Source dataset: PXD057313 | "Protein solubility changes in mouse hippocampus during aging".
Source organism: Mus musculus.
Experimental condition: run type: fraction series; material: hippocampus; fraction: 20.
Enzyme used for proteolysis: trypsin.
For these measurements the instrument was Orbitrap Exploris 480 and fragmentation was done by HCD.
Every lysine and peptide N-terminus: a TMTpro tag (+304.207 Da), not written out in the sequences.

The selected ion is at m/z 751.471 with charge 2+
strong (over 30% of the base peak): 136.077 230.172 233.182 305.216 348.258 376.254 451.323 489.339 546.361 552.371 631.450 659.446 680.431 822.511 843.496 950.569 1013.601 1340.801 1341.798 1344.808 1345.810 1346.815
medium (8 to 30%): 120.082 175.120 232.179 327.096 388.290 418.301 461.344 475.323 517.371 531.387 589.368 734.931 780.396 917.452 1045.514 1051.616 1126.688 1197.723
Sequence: ALGIYQTK
Posterior probability: 0.99
Other possibilities: none close
Monoisotopic mass: 1500.9161 Da | Intensity explained: 62% | Cleavages seen: 7 of 7 | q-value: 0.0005 | Source protein: Kinesin light chain 1 (Klc1, O88447) | Position in protein: 363-370 | Precursor neutral mass: 1500.927 Da
Fragment matches:
* 376.254 = b1
* 546.361 = b3
* 659.446 = b4
* 451.323 = y1
* 305.216 = cleaved tag
* 843.496 = y4
* 552.371 = y2
* 822.511 = b5
* 489.339 = b2
* 680.431 = y3
* 631.450 = a4
* 950.569 = b6
* 136.077 = imm(Y)
* 348.258 = a1
* 1013.601 = y6
* 1126.688 = y7
* 1051.616 = b7
* 461.344 = a2